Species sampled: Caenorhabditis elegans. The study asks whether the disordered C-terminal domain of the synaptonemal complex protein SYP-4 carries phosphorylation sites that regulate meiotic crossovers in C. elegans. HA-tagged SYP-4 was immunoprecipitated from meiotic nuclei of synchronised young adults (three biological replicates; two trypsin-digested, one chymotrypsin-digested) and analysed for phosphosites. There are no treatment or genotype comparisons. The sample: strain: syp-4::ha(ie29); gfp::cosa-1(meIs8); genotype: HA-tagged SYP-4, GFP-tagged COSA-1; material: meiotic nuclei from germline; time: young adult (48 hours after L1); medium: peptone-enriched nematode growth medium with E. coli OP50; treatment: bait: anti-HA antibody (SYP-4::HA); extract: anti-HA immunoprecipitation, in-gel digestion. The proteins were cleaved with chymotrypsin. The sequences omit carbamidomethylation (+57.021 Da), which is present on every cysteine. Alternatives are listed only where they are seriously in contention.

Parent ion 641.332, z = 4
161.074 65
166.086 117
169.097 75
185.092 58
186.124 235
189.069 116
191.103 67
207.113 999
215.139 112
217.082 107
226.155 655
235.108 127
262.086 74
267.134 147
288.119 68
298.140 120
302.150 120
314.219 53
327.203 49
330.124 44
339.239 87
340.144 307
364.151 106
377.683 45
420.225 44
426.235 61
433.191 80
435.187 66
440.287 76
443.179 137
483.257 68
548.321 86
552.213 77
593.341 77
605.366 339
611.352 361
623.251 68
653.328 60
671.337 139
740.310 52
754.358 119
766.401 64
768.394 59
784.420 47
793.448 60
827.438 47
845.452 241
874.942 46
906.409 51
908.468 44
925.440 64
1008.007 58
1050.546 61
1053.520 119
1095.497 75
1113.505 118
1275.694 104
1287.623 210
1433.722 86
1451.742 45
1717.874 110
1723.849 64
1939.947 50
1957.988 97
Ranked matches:
1. SFGKKPAEPSEEPKAADSTPKLTF | probable, 90%
Elemental formula: C115H180N28O38 | Calculated monoisotopic mass: 2561.3013 Da | Intensity explained: 46% | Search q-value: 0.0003 | Taxon: Caenorhabditis elegans
Interpreted peaks:
mz,ion
166.09,y1
207.11,a2
235.11,b2
267.13,y2
298.14,int PAE
314.22,int GKK
327.20,int TPK
339.24,int PKL
420.23,b4
426.24,int KPAE
440.29,int TPKL
443.18,int EPSE
483.26,int PKAAD
548.32,b5
605.37,y5
653.33,b19+++
793.45,y7
827.44,b8-H2O
845.45,b8
908.47,y8
1008.01,y19++
1050.55,y10
1275.69,y12
1287.62,b12
1717.87,y16
1939.95,b19-H2O